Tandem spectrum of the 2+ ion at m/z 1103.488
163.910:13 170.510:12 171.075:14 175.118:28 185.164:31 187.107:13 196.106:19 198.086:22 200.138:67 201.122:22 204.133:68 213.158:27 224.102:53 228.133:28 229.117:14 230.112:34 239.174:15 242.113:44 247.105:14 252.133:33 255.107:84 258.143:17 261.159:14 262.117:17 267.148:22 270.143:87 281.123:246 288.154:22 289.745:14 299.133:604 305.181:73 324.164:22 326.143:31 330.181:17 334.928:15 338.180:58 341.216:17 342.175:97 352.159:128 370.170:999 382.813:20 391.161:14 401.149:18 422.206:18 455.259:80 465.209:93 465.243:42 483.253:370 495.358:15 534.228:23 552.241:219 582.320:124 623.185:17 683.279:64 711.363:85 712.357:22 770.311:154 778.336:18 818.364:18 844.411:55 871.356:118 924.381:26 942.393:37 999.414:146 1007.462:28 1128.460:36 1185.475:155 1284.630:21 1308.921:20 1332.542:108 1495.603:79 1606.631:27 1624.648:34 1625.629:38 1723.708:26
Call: (+26)-GGTGAIVEYFGEGATSMSC(cam)TGK
Estimated probability: 0.90
Modified residues: an acetaldehyde adduct on the N-terminus and carbamidomethylation on C19
Organism: Flavobacterium johnsoniae
Annotation:
mz,ion
370.170,b5
299.133,b4
483.253,b6
281.123,b4-H2O
552.241,y5
1185.475,y12
770.311,y7
999.414,y10
352.159,b5-H2O
582.320,b7
871.356,y8
1332.542,y13
342.175,a5
465.209,y4
711.363,b8
455.259,a6
1495.603,y14
305.181,y3
204.133,y2
683.279,y6
224.102,b3-H2O
242.113,b3
465.243,b6-H2O
942.393,y9
1128.460,y11
230.112,int(TGA)
1624.648,y15
185.164,int(IV-CO)
213.158,int(IV)
1606.631,y15-H2O
1723.708,y16
924.381,y9-H2O
534.228,y5-H2O
201.122,int(VE-CO)
288.154,y3-NH3
341.216,int(GAIV)
229.117,int(VE)
391.161,int(FGEG)
187.107,y2-NH3

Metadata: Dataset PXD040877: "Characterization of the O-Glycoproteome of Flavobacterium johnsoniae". Material from Flavobacterium johnsoniae UW101 was analysed. Sample details: strain: UW101; material: soluble fraction; extract: SDS-PAGE gel bands, trypsin digest. The protein sample was treated with trypsin for digestion. The mass spectrometer used for acquisition was Orbitrap Fusion Lumos.